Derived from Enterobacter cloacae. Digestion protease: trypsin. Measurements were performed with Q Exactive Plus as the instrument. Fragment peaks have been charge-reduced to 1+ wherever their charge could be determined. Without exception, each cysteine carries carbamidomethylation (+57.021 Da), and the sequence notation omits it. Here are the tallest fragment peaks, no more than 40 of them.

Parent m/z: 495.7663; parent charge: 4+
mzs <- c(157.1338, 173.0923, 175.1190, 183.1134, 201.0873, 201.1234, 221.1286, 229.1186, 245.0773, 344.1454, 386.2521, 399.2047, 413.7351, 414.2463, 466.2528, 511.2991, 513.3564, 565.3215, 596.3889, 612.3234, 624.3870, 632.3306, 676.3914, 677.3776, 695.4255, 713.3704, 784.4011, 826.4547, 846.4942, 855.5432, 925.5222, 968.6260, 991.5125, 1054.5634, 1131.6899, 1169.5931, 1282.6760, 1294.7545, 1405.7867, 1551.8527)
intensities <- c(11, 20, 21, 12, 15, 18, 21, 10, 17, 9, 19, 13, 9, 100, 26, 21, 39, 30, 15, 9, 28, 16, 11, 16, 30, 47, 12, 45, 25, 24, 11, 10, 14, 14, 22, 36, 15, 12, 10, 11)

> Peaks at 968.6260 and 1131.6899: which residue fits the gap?
Peak-to-peak difference 163.0639; matches tyrosine (Y), residue mass 163.0633.

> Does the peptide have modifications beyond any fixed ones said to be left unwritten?
The answer is no.

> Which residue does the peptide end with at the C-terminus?
Arginine, i.e. R.

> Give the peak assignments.
175.1190 y_1; 513.3564 y_4; 855.5432 y_7; 968.6260 y_8; 1131.6899 y_9; 1294.7545 y_10; 1551.8527 y_12; 201.0873 b_2; 1405.7867 y_11-NH3; 173.0923 a_2

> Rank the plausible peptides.
#1 AEEVEQYYIDKVPLKR (almost certain, 99%)

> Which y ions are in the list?
y1, y4, y7, y8, y9, y10 and y12.

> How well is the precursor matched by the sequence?
Theoretical m/z 495.7664; mass error -0.2 ppm.